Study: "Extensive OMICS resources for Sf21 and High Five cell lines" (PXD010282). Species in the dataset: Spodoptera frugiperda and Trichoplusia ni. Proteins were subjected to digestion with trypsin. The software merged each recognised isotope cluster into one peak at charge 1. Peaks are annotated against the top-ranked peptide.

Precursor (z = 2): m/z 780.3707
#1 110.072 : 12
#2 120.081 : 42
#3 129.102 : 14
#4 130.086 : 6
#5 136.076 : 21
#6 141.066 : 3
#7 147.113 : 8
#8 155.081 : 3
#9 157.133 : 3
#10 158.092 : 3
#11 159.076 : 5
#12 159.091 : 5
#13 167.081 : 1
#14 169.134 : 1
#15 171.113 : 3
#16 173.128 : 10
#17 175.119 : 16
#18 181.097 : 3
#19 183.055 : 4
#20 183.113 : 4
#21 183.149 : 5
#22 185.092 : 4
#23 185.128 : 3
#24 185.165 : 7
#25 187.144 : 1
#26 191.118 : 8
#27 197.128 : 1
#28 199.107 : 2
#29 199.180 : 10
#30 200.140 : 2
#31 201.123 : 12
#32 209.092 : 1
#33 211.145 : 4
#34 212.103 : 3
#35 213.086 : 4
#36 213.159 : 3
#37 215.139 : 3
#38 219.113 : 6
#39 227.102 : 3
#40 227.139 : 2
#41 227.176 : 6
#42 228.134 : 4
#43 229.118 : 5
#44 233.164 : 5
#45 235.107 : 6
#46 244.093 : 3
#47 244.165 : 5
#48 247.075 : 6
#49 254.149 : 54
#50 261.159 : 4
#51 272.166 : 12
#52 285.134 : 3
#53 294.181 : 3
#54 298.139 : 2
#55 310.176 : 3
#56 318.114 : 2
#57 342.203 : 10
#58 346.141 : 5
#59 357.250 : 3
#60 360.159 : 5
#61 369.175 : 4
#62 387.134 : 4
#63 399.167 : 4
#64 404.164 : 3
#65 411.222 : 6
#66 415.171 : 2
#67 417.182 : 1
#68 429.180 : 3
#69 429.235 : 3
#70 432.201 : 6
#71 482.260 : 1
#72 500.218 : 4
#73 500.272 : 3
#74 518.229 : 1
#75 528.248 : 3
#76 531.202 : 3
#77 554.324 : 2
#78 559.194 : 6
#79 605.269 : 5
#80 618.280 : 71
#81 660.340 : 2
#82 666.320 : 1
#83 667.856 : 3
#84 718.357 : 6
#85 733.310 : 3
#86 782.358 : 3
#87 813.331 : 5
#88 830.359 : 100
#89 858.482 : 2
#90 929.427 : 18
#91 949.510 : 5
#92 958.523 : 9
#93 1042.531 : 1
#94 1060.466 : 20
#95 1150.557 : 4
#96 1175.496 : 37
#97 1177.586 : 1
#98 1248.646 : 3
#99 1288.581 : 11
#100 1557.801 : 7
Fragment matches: 141.066 [b2-H2O] | 158.092 [y1-NH3] | 159.076 [b2] | 159.091 [Imm-W] | 169.134 [int(VP-CO)] | 173.128 [int(SL-CO)] | 175.119 [y1] | 183.113 [int(SL-H2O)] | 185.092 [int(PD-CO)] | 197.128 [int(VP)] | 199.180 [int(LI-CO)] | 201.123 [int(SL)] | 213.086 [int(PD)] | 227.176 [int(LI)] | 229.118 [int(ID)] | 244.165 [a3] | 247.075 [int(DM)] | 254.149 [b3-H2O] | 342.203 [int(LID)] | 346.141 [int(DMV)] | 360.159 [int(IDM)] | 399.167 [int(PDW)] | 415.171 [y3-NH3] | 429.235 [int(SLID)] | 432.201 [y3] | 482.260 [b5-H2O] | 500.272 [b5] | 559.194 [int(PDWC[Carbamidomethyl])] | 618.280 [y4] | 733.310 [y5] | 813.331 [y6-NH3] | 830.359 [y6] | 929.427 [y7] | 1060.466 [y8] | 1175.496 [y9] | 1288.581 [b11]
Peptide call: ASLIDMVPDWC[Carbamidomethyl]PR
Posterior probability: 0.99
Not ruled out: none close
Calculated mass: 1558.7272 Da | Backbone bonds with an ion: 10 of 12 | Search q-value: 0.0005 | Protein: NAD-dependent protein deacetylase sirtuin-2-like (LOC118275571, A0A2H1VNG0) | Observed mass: 1558.727 Da | Cleavage: one end was not made by the enzyme | Residues whose order the peaks leave open: A1-S2